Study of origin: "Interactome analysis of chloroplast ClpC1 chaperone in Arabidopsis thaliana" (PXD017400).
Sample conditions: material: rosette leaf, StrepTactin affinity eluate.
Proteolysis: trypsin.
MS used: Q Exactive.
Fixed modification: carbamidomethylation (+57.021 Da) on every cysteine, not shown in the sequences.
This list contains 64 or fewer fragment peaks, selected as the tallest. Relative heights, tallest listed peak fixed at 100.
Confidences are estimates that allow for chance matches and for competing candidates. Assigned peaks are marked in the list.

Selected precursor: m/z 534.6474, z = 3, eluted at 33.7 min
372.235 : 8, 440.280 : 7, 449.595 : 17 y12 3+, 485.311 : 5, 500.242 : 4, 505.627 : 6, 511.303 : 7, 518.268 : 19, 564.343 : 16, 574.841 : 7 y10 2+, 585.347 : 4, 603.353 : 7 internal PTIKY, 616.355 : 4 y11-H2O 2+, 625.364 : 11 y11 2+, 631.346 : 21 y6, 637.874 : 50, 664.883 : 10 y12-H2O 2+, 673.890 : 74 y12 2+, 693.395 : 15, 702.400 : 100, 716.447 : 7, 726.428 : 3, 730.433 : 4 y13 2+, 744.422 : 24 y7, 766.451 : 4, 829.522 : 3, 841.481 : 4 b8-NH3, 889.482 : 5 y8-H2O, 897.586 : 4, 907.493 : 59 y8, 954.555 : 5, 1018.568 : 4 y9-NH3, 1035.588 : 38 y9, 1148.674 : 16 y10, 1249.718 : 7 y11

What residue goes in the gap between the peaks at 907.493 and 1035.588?
For a gap of 128.095, the match is lysine (K), with residue mass 128.095.

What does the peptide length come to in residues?
Residue count: 15.

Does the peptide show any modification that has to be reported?
Modifications to report: none.

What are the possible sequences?
AAIPTIKYLIENGAK
Certainty: 99%